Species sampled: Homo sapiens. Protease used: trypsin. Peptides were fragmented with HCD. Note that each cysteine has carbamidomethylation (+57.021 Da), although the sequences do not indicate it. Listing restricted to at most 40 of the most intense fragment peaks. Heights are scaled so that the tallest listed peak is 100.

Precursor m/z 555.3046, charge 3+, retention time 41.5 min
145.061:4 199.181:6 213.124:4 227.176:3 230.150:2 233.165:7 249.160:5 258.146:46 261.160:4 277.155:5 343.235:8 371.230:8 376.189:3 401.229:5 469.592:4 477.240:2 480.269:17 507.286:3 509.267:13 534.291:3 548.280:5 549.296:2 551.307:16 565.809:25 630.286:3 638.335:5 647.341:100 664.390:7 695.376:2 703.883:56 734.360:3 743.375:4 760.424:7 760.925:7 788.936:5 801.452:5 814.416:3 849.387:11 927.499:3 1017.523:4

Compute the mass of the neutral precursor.
Applying (m/z − 1.00728) × 3 yields 1662.892 Da.

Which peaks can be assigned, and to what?
480.269 (y4) | 551.307 (y5) | 664.390 (y6) | 801.452 (y7) | 401.229 (y7^2+) | 1017.523 (y9) | 509.267 (y9^2+) | 565.809 (y10^2+) | 647.341 (y11^2+) | 703.883 (y12^2+) | 469.592 (y12^3+) | 760.424 (y13^2+) | 507.286 (y13^3+) | 788.936 (y14^2+) | 145.061 (b2) | 258.146 (b3) | 371.230 (b4) | 534.291 (b5) | 638.335 (y11-18^2+) | 695.376 (y12-17^2+) | 230.150 (a3) | 343.235 (a4) | 549.296 (prec-18^3+) | 199.181 (internal LI-28) | 227.176 (internal LI) | 249.160 (internal IY-28) | 277.155 (internal IY) | 760.925 (y13^2+ iso1)

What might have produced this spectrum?
SGLIYLTN(+0.98)HIAPHAR, firm, 99%